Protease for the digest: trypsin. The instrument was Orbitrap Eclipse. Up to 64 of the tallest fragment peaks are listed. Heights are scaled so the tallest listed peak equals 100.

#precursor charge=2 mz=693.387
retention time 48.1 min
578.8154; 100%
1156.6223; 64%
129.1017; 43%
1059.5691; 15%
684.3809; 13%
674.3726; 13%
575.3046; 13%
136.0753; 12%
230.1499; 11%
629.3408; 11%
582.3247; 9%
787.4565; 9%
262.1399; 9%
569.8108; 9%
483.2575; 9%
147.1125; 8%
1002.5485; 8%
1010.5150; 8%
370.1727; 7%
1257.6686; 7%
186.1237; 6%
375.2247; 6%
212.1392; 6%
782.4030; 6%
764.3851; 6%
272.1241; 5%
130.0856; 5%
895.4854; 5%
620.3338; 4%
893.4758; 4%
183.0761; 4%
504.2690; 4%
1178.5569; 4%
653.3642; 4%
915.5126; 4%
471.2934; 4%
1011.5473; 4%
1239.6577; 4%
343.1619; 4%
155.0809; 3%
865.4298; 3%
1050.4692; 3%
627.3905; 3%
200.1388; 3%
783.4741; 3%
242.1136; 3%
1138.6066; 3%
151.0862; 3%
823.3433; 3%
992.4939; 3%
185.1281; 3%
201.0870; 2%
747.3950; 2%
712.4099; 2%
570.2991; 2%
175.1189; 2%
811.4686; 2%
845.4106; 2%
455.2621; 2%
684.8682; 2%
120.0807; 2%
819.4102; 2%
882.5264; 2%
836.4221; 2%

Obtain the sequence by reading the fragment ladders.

The precursor at m/z 693.387 with charge 2+ has a neutral mass of 1384.759 Da.

In the y series, reading runs from the C-terminus and begins at water plus a proton (19.018):
y1 147.1125: +128.0947 = K
y2 262.1399: +115.0274 = D
y3 375.2247: +113.0848 = L/I
y4 504.2690: +129.0443 = E
y5 575.3046: +71.0356 = A
y6 674.3726: +99.0680 = V
y7 787.4565: +113.0839 = L/I
y8 915.5126: +128.0561 = Q
y9 1002.5485: +87.0359 = S
y10 1059.5691: +57.0206 = G
y11 1156.6223: +97.0532 = P
y12 1257.6686: +101.0463 = T
Interval from the last y ion to the full peptide (MH+): 128.10 = K

b ions, from the N-terminus, starting at a proton (1.007):
b2 230.1499: +229.1426 = a gap, perhaps K + T
b(n) 811.4686: +581.3187 = a stretch of undetermined residues
b(n) 1011.5473: +200.0787 = a gap, perhaps A + E
b(n) 1239.6577: +228.1104 = a gap, perhaps D + L/I, or E + V, or M + P
The last b ion falls 128.10 short of MH+ minus water, which corresponds to K

Answer: the peptide is KTPGSQIVAELDK, with calculated mass 1384.756 Da. Note that the steps do not separate L from I.

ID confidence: very strong
Assigned peaks: y1-H2O 129.1017, y1-NH3 130.0856, y1 147.1125, int PG 155.0809, int AE-H2O 183.0761, int AE 201.0870, b2-H2O 212.1392, b2 230.1499, int PGS 242.1136, y2 262.1399, int TPGS 343.1619, int PGSQ 370.1727, y3 375.2247, int PGSQI 483.2575, y4 504.2690, y11-H2O²⁺ 569.8108, y11-NH3²⁺ 570.2991, y5 575.3046, y11²⁺ 578.8154, int PGSQIV 582.3247, b12²⁺ 620.3338, y12²⁺ 629.3408, y6 674.3726, prec-H2O²⁺ 684.3809, prec-NH3²⁺ 684.8682, a8 783.4741, y7 787.4565, b8 811.4686, y8 915.5126, y9 1002.5485, b10 1011.5473, y10 1059.5691, y11-H2O 1138.6066, y11 1156.6223, b12 1239.6577, y12 1257.6686